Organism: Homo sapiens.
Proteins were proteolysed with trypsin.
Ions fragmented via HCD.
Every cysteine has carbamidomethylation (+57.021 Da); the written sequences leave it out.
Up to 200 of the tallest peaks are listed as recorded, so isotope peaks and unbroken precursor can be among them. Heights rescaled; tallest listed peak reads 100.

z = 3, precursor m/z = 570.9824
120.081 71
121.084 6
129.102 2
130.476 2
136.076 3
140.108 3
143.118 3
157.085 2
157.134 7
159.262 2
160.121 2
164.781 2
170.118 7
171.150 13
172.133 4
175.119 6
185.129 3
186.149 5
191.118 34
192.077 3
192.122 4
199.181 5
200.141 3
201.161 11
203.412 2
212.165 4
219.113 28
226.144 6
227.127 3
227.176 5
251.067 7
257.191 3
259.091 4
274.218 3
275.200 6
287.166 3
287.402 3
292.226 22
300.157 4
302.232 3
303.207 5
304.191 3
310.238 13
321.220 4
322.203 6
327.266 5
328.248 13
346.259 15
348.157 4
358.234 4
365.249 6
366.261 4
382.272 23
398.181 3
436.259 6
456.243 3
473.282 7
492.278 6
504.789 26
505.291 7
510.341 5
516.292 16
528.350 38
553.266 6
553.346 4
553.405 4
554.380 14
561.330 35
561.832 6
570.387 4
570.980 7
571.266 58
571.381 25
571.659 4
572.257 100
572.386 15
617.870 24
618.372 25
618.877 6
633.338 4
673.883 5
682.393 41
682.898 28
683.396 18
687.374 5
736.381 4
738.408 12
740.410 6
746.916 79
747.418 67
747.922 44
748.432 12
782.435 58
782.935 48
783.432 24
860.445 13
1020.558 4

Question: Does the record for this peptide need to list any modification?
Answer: No, none.

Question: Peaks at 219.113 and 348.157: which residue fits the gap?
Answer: Delta = 129.044; match: glutamate (E) (residue mass 129.043).

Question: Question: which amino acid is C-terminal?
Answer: It is arginine (R).

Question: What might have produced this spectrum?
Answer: FAEELIHRLEAVQR
P(correct): 99%

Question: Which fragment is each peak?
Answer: 746.916 = y(12)++, 120.081 = F immonium, 747.418 = y(12)++ 13C, 782.435 = y(13)++, 782.935 = y(13)++ 13C, 747.922 = y(12)++ 13C2, 682.393 = y(11)++, 561.330 = y(9)++, 191.118 = a(2), 219.113 = b(2), 682.898 = y(11)++ 13C, 504.789 = y(8)++, 618.372 = y(10)++ 13C, 783.432 = y(13)++ 13C2, 617.870 = y(10)++, 683.396 = y(11)++ 13C2, 738.408 = y(12)-NH3++, 570.980 = prec+++, 505.291 = y(8)++ 13C, 473.282 = y(4), 121.084 = F immonium 13C, 561.832 = y(9)++ 13C, 175.119 = y(1), 618.877 = y(10)++ 13C2, 436.259 = y(7)++, 673.883 = y(11)-NH3++, 227.176 = int(LI), 199.181 = int(LI-CO), 348.157 = b(3), 300.157 = int(EAV), 259.091 = int(EE), 192.122 = a(2) 13C